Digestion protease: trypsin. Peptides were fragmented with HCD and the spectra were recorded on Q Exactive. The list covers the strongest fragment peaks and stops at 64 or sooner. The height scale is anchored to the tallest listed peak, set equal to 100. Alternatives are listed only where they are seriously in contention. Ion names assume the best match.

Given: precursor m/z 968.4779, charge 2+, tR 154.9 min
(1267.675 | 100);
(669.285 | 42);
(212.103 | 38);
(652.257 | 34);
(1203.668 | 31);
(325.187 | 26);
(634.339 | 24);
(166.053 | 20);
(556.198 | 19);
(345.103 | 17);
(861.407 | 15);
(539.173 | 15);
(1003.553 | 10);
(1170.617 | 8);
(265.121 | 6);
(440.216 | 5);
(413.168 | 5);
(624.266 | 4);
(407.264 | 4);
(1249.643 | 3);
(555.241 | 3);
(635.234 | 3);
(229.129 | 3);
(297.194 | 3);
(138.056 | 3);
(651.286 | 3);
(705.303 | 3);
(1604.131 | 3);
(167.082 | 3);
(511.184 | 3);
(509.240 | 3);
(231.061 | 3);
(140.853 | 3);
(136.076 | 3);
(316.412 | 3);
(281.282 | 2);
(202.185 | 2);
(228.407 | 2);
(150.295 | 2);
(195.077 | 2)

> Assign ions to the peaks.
[(166.053, "y1 +M(ox)"), (265.121, "y2 +V"), (705.303, "y6"), (861.407, "y7 +R"), (1170.617, "y10 +PLV"), (1267.675, "y11 +P"), (634.339, "y11 2+"), (231.061, "b2 +DD"), (345.103, "b3 +N"), (556.198, "b5 +PN"), (669.285, "b6 +L"), (1203.668, "y11-CH4SO"), (539.173, "b5-NH3"), (652.257, "b6-NH3"), (212.103, "int(NP)"), (325.187, "int(PNL)"), (407.264, "int(PPLV)")]

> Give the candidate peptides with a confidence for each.
DDNPNLPPLVRPEVDVM(ox) (prob. 99%)